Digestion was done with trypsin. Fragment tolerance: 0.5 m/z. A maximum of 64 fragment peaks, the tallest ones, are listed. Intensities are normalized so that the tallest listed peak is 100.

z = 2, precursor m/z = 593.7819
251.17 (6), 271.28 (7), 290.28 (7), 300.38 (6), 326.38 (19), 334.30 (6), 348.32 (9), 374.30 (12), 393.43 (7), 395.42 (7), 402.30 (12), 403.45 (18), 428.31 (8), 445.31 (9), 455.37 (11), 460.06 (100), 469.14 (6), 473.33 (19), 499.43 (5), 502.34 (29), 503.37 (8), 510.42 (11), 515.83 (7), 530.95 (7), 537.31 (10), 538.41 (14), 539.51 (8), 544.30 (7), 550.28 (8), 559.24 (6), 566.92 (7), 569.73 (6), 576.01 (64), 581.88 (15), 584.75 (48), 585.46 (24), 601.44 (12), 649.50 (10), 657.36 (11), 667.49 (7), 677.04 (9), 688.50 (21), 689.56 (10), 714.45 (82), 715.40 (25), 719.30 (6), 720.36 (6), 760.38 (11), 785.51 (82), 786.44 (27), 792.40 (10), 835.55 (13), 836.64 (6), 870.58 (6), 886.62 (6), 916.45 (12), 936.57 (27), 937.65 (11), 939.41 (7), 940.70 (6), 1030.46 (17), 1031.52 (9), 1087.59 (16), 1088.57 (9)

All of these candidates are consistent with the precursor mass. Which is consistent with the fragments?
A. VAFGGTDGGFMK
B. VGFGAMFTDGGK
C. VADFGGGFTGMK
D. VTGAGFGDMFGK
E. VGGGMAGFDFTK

Pick E, VGGGMAGFDFTK.

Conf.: very high
Annotated peaks: 271.28 -> b(4) | 374.30 -> a(5) | 393.43 -> y(7) 2+ | 395.42 -> y(3) | 402.30 -> b(5) | 445.31 -> a(6) | 455.37 -> b(6)-H2O | 473.33 -> b(6) | 502.34 -> a(7) | 510.42 -> y(4) | 515.83 -> y(10) 2+ | 544.30 -> y(11) 2+ | 584.75 -> p-H2O 2+ | 657.36 -> y(5) | 714.45 -> y(6) | 715.40 -> y(6) isotope | 785.51 -> y(7) | 786.44 -> y(7) isotope | 792.40 -> b(9) | 916.45 -> y(8) | 939.41 -> b(10) | 1030.46 -> y(10) | 1031.52 -> y(10) isotope | 1087.59 -> y(11) | 1088.57 -> y(11) isotope